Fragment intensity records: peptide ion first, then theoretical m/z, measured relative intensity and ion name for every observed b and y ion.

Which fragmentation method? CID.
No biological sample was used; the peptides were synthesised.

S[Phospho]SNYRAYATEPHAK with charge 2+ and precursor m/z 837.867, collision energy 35
355.209 Th / 6 <y3>,
452.262 Th / 75 <y4>,
532.144 Th / 2 <b4>,
572.299 Th / 1 <y10 2+>,
581.304 Th / 8 <y5>,
612.240 Th / 1 <b10 2+>,
653.831 Th / 1 <y11 2+>,
660.766 Th / 2 <b11 2+>,
682.352 Th / 15 <y6>,
688.245 Th / 9 <b5>,
710.852 Th / 9 <y12 2+>,
729.296 Th / 51 <b12 2+>,
753.389 Th / 22 <y7>,
754.368 Th / 5 <y13 2+>,
759.282 Th / 13 <b6>,
764.814 Th / 54 <b13 2+>,
916.452 Th / 10 <y8>,
922.345 Th / 23 <b7>,
987.489 Th / 7 <y9>,
993.383 Th / 20 <b8>,
1094.430 Th / 9 <b9>,
1143.591 Th / 10 <y10>,
1223.473 Th / 100 <b10>,
1320.526 Th / 3 <b11>,
1457.585 Th / 5 <b12>

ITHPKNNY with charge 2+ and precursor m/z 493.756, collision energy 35
182.081 Th / 8 <y1>,
215.139 Th / 6 <b2>,
296.124 Th / 2 <y2>,
318.161 Th / 3 <y5 2+>,
346.198 Th / 2 <b6 2+>,
352.198 Th / 35 <b3>,
386.690 Th / 100 <y6 2+>,
403.219 Th / 20 <b7 2+>,
410.167 Th / 2 <y3>,
437.214 Th / 18 <y7 2+>,
538.262 Th / 2 <y4>,
577.346 Th / 2 <b5>,
635.315 Th / 64 <y5>,
691.389 Th / 1 <b6>,
772.374 Th / 22 <y6>,
805.432 Th / 13 <b7>

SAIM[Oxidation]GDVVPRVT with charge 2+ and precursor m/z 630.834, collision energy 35
272.160 Th / 3 <b3>,
375.235 Th / 3 <y3>,
419.196 Th / 6 <b4>,
472.288 Th / 100 <y4>,
476.217 Th / 2 <b5>,
495.258 Th / 7 <y9 2+>,
521.771 Th / 5 <b10 2+>,
551.800 Th / 25 <y10 2+>,
571.356 Th / 51 <y5>,
587.318 Th / 3 <y11 2+>,
591.244 Th / 7 <b6>,
670.425 Th / 9 <y6>,
690.313 Th / 14 <b7>,
785.452 Th / 4 <y7>,
789.381 Th / 62 <b8>,
842.473 Th / 18 <y8>,
886.434 Th / 2 <b9>,
989.508 Th / 9 <y9>,
1042.535 Th / 2 <b10>

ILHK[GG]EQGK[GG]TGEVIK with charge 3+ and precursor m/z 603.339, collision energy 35
227.175 Th / 9 <b2>,
260.197 Th / 7 <y2>,
359.265 Th / 9 <y3>,
364.234 Th / 20 <b3>,
432.240 Th / 9 <b6 2+>,
444.761 Th / 9 <y7 2+>,
460.751 Th / 5 <b7 2+>,
473.272 Th / 18 <y8 2+>,
488.308 Th / 2 <y4>,
537.301 Th / 7 <y9 2+>,
545.329 Th / 27 <y5>,
581.820 Th / 32 <b8 2+>,
632.344 Th / 11 <b9 2+>,
646.377 Th / 59 <y6>,
660.855 Th / 2 <b10 2+>,
722.891 Th / 39 <y11 2+>,
725.376 Th / 9 <b11 2+>,
735.415 Th / 20 <b5>,
774.910 Th / 18 <b12 2+>,
791.421 Th / 100 <y12 2+>,
831.452 Th / 39 <b13 2+>,
847.963 Th / 18 <y13 2+>,
863.473 Th / 11 <b6>,
888.515 Th / 5 <y7>,
920.495 Th / 2 <b7>,
945.536 Th / 14 <y8>,
1202.638 Th / 2 <y10>

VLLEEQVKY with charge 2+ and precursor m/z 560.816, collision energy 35
182.081 Th / 22 <y1>,
213.160 Th / 28 <b2>,
310.176 Th / 41 <y2>,
326.244 Th / 9 <b3>,
409.245 Th / 7 <y3>,
454.740 Th / 20 <y7 2+>,
455.286 Th / 14 <b4>,
470.279 Th / 24 <b8 2+>,
511.282 Th / 4 <y8 2+>,
537.303 Th / 12 <y4>,
584.329 Th / 5 <b5>,
666.346 Th / 15 <y5>,
712.388 Th / 10 <b6>,
795.388 Th / 32 <y6>,
811.456 Th / 100 <b7>,
908.472 Th / 95 <y7>,
939.551 Th / 56 <b8>,
1021.556 Th / 5 <y8>

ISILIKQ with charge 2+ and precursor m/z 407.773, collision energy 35
147.076 Th / 23 <y1>,
201.123 Th / 40 <b2>,
251.173 Th / 2 <y4 2+>,
275.171 Th / 20 <y2>,
307.715 Th / 19 <y5 2+>,
314.207 Th / 14 <b3>,
351.231 Th / 4 <y6 2+>,
388.255 Th / 46 <y3>,
427.292 Th / 21 <b4>,
501.340 Th / 70 <y4>,
540.376 Th / 26 <b5>,
614.424 Th / 100 <y5>,
668.471 Th / 20 <b6>,
701.456 Th / 31 <y6>

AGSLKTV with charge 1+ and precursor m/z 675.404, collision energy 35
216.098 Th / 5 <b3>,
329.182 Th / 39 <b4>,
347.229 Th / 14 <y3>,
457.277 Th / 50 <b5>,
460.313 Th / 5 <y4>,
547.345 Th / 4 <y5>,
558.325 Th / 100 <b6>,
604.366 Th / 1 <y6>

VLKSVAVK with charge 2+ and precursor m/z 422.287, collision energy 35
147.113 Th / 7 <y1>,
213.160 Th / 16 <b2>,
214.647 Th / 1 <b4 2+>,
246.181 Th / 2 <y2>,
316.211 Th / 25 <y6 2+>,
317.218 Th / 3 <y3>,
341.255 Th / 2 <b3>,
372.753 Th / 32 <y7 2+>,
416.287 Th / 3 <y4>,
428.287 Th / 1 <b4>,
503.319 Th / 37 <y5>,
527.355 Th / 2 <b5>,
598.392 Th / 6 <b6>,
631.414 Th / 100 <y6>,
697.461 Th / 17 <b7>,
744.498 Th / 10 <y7>

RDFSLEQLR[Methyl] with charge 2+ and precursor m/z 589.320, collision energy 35
189.135 Th / 31 <y1>,
272.135 Th / 40 <b2>,
302.219 Th / 6 <y2>,
374.685 Th / 8 <b6 2+>,
419.204 Th / 8 <b3>,
430.277 Th / 74 <y3>,
438.714 Th / 1 <b7 2+>,
495.256 Th / 2 <b8 2+>,
506.236 Th / 14 <b4>,
511.269 Th / 1 <y8 2+>,
559.320 Th / 25 <y4>,
619.320 Th / 38 <b5>,
672.404 Th / 19 <y5>,
748.362 Th / 91 <b6>,
759.436 Th / 31 <y6>,
876.421 Th / 60 <b7>,
906.504 Th / 100 <y7>,
989.505 Th / 76 <b8>,
1021.531 Th / 43 <y8>